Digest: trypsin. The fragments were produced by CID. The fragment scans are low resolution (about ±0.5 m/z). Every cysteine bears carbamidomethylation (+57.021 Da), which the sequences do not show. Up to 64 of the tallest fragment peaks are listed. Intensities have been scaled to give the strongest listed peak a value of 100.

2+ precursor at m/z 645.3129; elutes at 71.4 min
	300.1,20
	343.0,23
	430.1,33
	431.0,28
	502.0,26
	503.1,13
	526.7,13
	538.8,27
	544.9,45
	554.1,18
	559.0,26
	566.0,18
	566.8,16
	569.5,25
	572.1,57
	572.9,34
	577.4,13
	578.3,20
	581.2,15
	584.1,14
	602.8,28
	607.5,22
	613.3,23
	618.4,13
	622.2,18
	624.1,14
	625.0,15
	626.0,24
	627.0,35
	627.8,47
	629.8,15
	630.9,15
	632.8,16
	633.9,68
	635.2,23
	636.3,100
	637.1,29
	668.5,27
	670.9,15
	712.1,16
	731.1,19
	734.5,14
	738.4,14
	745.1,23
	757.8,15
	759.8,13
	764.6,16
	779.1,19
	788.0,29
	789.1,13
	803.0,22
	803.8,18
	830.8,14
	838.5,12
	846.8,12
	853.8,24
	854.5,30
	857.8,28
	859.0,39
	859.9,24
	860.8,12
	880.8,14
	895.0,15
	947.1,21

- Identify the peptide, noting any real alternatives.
  (+42.01)-GSLMAGWDSPVK
Posterior probability: 0.95

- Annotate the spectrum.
  343.0 y3, 430.1 y4, 731.1 y6, 431.0 b4, 502.0 b5, 559.0 b6, 745.1 b7, 636.3 p-H2O^2

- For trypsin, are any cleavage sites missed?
  It has none.

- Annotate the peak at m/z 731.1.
  Peak m/z 731.1 -> y6: the last 6 residues (WDSPVK), charge 1+.